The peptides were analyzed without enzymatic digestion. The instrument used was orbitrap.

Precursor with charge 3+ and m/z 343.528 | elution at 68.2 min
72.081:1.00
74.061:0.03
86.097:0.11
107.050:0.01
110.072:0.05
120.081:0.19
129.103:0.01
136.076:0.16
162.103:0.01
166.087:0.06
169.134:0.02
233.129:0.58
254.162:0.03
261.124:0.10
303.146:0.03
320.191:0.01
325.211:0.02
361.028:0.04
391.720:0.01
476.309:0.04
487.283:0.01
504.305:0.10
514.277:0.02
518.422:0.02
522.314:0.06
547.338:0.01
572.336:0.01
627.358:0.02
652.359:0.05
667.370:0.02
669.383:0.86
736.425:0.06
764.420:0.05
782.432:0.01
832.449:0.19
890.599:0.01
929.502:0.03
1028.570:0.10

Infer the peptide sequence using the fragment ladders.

The 3+ precursor at m/z 343.528 corresponds to a neutral mass of 1027.562 Da.

Starting from water plus a proton (19.018), the y series reads from the C-terminus:
y1 166.087: +147.069 = F
y2 303.146: +137.059 = H
y4 572.336: +269.190 = a gap consistent with L/I + R
y5 669.383: +97.047 = P
y6 832.449: +163.066 = Y
y7 929.502: +97.053 = P
Gap between the last y ion and the whole peptide (MH+): 99.07 = V

What the steps support is VPYP<gap 269.190>HF; they leave the rest open.

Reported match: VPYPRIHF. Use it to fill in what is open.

269.190 = RI (calculated 269.185)
Total: 1027.560 Da calculated, 1027.562 Da from the precursor.

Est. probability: 0.99
Marked peaks: Imm-V at 72.08 | Imm-L/I at 86.10 | Imm-H at 110.07 | Imm-F at 120.08 | Imm-Y at 136.08 | y1 at 166.09 | a2 at 169.13 | internal PY-CO at 233.13 | internal PR at 254.16 | internal PY at 261.12 | y2 at 303.15 | internal PRIH at 504.31 | internal PYPR at 514.28 | y4 at 572.34 | y5-NH3 at 652.36 | y5 at 669.38 | internal PYPRIH at 764.42 | y6 at 832.45 | y7 at 929.50 | precursor at 1028.57